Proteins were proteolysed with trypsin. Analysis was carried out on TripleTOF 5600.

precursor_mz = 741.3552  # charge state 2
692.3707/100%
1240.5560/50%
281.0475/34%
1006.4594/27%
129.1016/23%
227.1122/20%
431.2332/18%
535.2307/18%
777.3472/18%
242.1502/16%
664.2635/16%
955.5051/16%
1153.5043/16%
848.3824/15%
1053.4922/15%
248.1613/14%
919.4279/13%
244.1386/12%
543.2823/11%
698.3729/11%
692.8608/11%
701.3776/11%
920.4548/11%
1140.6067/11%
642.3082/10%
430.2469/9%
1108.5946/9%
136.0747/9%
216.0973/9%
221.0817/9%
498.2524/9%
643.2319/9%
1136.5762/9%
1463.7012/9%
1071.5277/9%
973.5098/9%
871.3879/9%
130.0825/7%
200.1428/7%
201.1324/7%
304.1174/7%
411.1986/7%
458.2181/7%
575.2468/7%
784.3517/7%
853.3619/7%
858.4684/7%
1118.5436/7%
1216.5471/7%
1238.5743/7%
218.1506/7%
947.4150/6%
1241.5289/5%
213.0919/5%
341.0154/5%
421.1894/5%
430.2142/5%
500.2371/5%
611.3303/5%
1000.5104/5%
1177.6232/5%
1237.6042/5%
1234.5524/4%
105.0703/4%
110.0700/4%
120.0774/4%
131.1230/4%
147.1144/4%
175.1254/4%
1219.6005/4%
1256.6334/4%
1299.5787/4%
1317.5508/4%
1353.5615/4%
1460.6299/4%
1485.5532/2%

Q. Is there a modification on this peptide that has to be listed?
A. Yes, this peptide has carbamidomethylation on C11.

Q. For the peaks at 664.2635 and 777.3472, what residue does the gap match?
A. Here the gap is 113.0837, a match for leucine or isoleucine (L/I) with its residue mass of 113.0841.

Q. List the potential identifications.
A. LQSFSAAIENC(cam)NK, probability 0.99

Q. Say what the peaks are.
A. 1240.5560 y11, 1006.4594 y9, 129.1016 y1-H2O, 535.2307 y4, 777.3472 y6, 242.1502 b2, 664.2635 y5, 848.3824 y7, 919.4279 y8, 421.1894 y3, 147.1144 y1